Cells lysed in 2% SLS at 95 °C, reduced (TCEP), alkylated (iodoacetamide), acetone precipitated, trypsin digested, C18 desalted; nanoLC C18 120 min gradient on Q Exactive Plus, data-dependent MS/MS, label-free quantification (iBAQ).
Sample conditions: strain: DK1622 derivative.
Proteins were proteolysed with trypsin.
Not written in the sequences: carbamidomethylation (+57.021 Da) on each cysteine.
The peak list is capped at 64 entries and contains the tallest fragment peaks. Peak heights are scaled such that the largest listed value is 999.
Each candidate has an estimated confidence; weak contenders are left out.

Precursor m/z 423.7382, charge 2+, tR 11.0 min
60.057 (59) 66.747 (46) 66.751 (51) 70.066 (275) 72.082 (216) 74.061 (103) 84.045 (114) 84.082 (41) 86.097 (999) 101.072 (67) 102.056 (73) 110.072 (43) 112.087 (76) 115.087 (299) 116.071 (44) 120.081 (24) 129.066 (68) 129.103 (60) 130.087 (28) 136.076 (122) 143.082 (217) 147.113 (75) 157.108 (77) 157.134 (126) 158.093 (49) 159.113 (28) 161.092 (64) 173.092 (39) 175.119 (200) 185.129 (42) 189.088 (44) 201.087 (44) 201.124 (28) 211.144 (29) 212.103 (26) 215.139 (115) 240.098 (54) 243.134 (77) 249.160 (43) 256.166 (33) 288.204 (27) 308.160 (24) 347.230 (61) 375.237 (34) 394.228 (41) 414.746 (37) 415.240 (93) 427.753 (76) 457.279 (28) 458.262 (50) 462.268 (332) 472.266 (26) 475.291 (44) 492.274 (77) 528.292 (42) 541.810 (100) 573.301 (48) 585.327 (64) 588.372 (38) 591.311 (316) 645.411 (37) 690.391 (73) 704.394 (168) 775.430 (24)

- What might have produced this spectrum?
  AALESTVR - confident, 99%

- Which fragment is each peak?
  72.082 [imm V], 74.061 [imm T], 84.045 [imm E-H2O], 86.097 [imm L/I], 102.056 [imm E], 112.087 [imm R-NH3], 115.087 [a2], 143.082 [b2], 157.108 [y1-H2O], 157.134 [internal-AL-CO], 158.093 [y1-NH3], 161.092 [internal-ST-CO], 175.119 [y1], 185.129 [internal-AL], 189.088 [internal-ST], 201.124 [internal-TV], 215.139 [internal-LE-CO], 243.134 [internal-LE], 256.166 [b3], 375.237 [y3], 462.268 [y4], 573.301 [y5-H2O], 591.311 [y5], 704.394 [y6], 775.430 [y7]

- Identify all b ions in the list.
  b2 and b3.